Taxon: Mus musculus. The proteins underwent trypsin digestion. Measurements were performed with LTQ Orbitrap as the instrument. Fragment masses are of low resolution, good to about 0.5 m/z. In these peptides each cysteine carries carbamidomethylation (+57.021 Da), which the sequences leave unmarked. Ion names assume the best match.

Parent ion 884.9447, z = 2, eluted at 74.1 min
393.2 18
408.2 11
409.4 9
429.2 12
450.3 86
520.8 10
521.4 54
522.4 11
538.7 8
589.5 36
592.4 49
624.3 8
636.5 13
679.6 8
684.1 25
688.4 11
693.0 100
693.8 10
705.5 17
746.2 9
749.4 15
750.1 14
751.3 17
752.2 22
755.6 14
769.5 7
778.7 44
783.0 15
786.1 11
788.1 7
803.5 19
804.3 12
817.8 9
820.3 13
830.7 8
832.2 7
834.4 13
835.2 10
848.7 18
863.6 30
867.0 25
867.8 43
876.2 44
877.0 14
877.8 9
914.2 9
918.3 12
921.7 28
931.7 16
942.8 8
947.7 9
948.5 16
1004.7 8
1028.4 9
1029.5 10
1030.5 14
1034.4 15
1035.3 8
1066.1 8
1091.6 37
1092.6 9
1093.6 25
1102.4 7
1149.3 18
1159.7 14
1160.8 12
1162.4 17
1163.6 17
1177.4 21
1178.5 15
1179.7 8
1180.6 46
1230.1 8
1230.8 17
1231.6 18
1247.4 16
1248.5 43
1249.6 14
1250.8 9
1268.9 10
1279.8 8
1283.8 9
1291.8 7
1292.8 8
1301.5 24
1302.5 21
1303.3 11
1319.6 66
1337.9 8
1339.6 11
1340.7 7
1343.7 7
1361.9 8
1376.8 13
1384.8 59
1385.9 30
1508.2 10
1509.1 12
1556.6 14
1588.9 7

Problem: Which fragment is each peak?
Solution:
393.2  y3
450.3  y4
521.4  y5
592.4  y6
705.5  y7
834.4  y8
921.7  y9
1034.4  y10
1163.6  y11
1337.9  y13
783.0  y15++
1177.4  b11
1248.5  b12
1319.6  b13
1376.8  b14
1588.9  b16
688.4  y7-NH3
1159.7  b11-H2O
1231.6  b12-NH3
1291.8  a13
876.2  precursor-H2O++
522.4  y5 iso1
1035.3  y10 iso1
1160.8  b11-H2O iso1
1178.5  b11 iso1
1249.6  b12 iso1

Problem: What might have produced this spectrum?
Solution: GFLNSSELSELAAGPDR(+6.02)
Confidence in the match: confident, 99%
Also possible: none in contention

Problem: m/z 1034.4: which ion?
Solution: The ion at m/z 1034.4 is y10, corresponding to the last 10 residues (LSELAAGPDR), charge 1+.